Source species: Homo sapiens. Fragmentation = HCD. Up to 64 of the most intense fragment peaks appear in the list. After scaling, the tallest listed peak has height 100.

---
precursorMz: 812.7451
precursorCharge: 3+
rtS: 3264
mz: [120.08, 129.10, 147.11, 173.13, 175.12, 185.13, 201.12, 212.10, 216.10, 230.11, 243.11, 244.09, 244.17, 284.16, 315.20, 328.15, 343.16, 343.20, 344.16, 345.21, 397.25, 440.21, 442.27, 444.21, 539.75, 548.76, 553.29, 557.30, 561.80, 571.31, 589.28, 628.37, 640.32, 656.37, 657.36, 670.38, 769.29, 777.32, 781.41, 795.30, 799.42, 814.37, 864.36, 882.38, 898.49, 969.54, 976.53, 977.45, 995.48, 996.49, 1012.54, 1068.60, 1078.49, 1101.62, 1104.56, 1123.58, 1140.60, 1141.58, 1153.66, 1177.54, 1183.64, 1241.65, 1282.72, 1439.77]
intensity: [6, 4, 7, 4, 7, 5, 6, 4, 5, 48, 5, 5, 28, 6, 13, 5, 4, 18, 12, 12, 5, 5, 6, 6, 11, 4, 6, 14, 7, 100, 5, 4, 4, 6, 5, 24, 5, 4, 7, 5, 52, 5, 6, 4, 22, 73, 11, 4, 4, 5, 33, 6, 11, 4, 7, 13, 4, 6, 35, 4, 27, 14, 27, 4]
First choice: SSSMM(+15.99)QTLLTVTQNVEVPETPK
Estimated probability: 0.60
Next best: SSSM(+15.99)MQTLLTVTQNVEVPETPK [0.40]
Localization is not certain.
Precursor neutral mass: 2435.213 Da
Peaks accounted for, taking the likeliest candidate: {"571.31": "y5", "799.42": "y7", "230.11": "int. QT", "1012.54": "y9", "244.17": "y2", "670.38": "y6", "898.49": "y8", "343.20": "int. QTL", "1241.65": "y11", "1123.58": "y10-NH3", "344.16": "int. TQN", "345.21": "y3", "1078.49": "b10-H2O", "781.41": "y7-H2O", "147.11": "y1", "561.80": "y10-H2O++", "201.12": "int. TV", "864.36": "b8-H2O", "553.29": "y5-H2O", "244.09": "b3-H2O", "328.15": "int. PET", "769.29": "b7", "243.11": "int. QN", "1177.54": "b11-H2O", "1140.60": "y10", "173.13": "int. TV-CO", "343.16": "int. NVE", "212.10": "int. QT-H2O", "882.38": "b8", "977.45": "b9-H2O", "129.10": "y1-H2O"}